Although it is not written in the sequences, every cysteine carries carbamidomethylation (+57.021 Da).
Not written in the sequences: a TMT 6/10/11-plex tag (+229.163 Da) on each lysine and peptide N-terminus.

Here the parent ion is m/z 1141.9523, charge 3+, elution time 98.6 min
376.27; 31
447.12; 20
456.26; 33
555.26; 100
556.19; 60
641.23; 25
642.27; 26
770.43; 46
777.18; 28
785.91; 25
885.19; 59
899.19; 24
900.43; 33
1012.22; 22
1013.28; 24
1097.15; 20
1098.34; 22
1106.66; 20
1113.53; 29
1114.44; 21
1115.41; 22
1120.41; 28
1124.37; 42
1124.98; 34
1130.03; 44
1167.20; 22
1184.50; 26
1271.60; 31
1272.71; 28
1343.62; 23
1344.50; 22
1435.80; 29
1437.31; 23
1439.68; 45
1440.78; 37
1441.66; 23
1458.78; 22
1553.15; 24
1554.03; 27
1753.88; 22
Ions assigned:
mz,ion
376.27,y1+
447.12,y2+
456.26,b2+
555.26,b3+
641.23,y4+
770.43,y5+
785.91,y13++ or y21-H2O+++
899.19,y6+
1012.22,y7+
1113.53,y8+
1114.44,y8+ M+1
1120.41,b20++ or y20-H2O++
1130.03,y20++
1184.50,y9+
1271.60,y10+
1272.71,y10+ M+1
1439.68,b12+
1440.78,b12+ M+1
Suggested sequence: LLVPVNDADSADISTLLDASATLEEGHAK (prob. 0.99)
PTMs: only the fixed ones
Chemical formula: C143[13C]8H249N35[15N]2O52
Mass error: +4.8 ppm
Matched intensity: 50%
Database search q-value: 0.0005
Source protein: Tumor necrosis factor receptor superfamily member 10D (TNFRSF10D, Q9UBN6)
Residues: 331-359
Residues whose order the peaks leave open: L1-L2, P4-D9, S10-D12, I13-A19, G26-H27

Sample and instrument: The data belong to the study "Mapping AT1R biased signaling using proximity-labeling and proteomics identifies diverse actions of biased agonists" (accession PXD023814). Material from Homo sapiens was analysed. Experimental condition: material: cells (streptavidin-enriched proximity-labeled proteins); genotype: doxycycline-inducible AT1R-APEX overexpression; extract: biotin-streptavidin enrichment; method: TMT multiplexed labeling, Orbitrap. Enzymatic digestion was performed using trypsin. These are CID spectra. Expect fragment mass errors of up to 0.5 m/z.